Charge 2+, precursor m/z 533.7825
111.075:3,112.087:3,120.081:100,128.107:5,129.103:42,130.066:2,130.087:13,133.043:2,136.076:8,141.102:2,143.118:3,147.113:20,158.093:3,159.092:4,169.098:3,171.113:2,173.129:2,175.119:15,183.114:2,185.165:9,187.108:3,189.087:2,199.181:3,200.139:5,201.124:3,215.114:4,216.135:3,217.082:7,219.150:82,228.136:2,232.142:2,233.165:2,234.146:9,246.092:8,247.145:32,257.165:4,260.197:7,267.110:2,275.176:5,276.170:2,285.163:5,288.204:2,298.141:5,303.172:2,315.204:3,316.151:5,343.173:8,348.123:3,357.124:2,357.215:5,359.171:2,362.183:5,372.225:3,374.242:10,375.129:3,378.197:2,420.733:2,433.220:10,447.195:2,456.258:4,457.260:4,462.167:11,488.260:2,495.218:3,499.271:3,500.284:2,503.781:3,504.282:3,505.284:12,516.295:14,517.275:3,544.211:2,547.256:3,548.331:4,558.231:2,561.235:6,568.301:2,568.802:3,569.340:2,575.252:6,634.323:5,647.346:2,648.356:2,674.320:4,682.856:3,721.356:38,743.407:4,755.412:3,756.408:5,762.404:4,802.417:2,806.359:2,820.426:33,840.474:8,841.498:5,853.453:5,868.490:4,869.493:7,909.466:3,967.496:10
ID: VFVSEMNIK (prob. 99%)
Chemical formula: C48H79N11O14S
Mass error: -2.3 ppm
Share of listed intensity explained: 63%
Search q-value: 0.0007
Protein's organism: Bombyx mori
Measured neutral mass: 1065.550 Da
Annotated peaks: 120.081 [immonium F]; 219.150 [a2]; 129.103 [y1-H2O]; 721.356 [y6]; 820.426 [y7]; 247.145 [b2]; 147.113 [y1]; 130.087 [y1-NH3]; 505.284 [y4]; 462.167 [int. SEMN]; 374.242 [y3]; 967.496 [y8]; 246.092 [int. MN]; 217.082 [int. SE]; 260.197 [y2]; 298.141 [int. VSE-H2O]; 357.215 [y3-NH3]; 634.323 [y5]; 316.151 [int. VSE]; 200.139 [int. NI-CO]; 348.123 [int. SEM]; 187.108 [int. VS]; 169.098 [int. VS-H2O]; 488.260 [y4-NH3]; 228.136 [int. NI]; 802.417 [y7-H2O]; 189.087 [int. SE-CO]; 447.195 [int. VSEM]
Apparently also in the isolation window: RADIIEGLHELDSK (3+, m/z 532.62): 234.146 [y2]; 343.173 [b3]; 456.258 [b4]; 569.340 [b5]; 868.490 [b8]

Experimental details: The sample was taken from Bombyx mori. The sample: material: whole animal; time: pupa, day 3 post-pupation; stage: pupa. Cleaved with trypsin. The instrument was Orbitrap Exploris 480, and the fragmentation method was HCD.